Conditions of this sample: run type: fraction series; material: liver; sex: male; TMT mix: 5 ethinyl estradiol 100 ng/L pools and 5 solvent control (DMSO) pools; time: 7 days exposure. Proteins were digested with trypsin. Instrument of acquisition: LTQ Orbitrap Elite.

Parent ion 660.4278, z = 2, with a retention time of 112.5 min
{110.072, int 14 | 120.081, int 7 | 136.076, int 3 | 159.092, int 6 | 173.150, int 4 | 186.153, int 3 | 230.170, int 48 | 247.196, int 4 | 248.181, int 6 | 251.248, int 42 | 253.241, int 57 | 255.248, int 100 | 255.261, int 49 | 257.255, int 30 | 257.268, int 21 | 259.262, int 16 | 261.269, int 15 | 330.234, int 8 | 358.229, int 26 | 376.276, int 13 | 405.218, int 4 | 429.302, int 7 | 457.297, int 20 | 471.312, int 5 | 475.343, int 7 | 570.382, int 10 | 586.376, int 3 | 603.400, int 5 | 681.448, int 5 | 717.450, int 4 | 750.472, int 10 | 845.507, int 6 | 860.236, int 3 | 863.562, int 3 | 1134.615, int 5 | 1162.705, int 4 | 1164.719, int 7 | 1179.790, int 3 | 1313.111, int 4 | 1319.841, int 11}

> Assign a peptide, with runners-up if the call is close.
(+229.16)-QVLFQVK(+229.16)
Match probability: 99%

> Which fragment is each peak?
[(230.170, "cleaved tag"), (358.229, "b1"), (457.297, "b2"), (376.276, "y1"), (1319.841, "precursor"), (750.472, "y4"), (570.382, "b3"), (330.234, "a1"), (475.343, "y2"), (429.302, "a2"), (120.081, "immonium F"), (845.507, "b5"), (603.400, "y3"), (717.450, "b4"), (586.376, "y3-NH3"), (863.562, "y5")]

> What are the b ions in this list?
b1, b2, b3, b4 and b5.

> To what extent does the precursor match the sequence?
The calculated m/z comes out at 660.4262, for an error of +2.4 ppm.

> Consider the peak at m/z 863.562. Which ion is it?
Identity of m/z 863.562: y5 - the last 5 residues (LFQVK), charge 1+.

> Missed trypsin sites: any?
Count: 0.